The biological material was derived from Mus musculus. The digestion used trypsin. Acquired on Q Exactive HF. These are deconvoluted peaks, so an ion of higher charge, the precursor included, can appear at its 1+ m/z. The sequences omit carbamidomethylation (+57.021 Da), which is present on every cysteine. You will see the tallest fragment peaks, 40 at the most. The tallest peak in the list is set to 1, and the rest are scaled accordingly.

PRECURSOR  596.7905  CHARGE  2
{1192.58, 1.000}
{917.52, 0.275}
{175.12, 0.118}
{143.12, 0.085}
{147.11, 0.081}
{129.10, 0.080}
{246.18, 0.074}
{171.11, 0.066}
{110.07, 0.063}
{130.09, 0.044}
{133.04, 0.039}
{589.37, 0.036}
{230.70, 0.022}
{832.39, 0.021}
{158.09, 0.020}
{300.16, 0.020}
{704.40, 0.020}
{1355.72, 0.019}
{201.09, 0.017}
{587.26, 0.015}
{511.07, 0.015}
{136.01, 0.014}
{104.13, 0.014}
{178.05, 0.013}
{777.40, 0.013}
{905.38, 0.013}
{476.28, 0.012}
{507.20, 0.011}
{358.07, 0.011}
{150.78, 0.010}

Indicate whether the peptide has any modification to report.
The answer is no.

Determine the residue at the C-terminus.
Arginine (R).

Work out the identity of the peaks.
- y1, 175.12
- y4, 476.28
- y5, 589.37
- y6, 704.40
- y8, 917.52
- b8, 905.38
- y1-NH3, 158.09
- a1, 133.04
- p, 1192.58

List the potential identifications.
CDGRDLTSLR 99%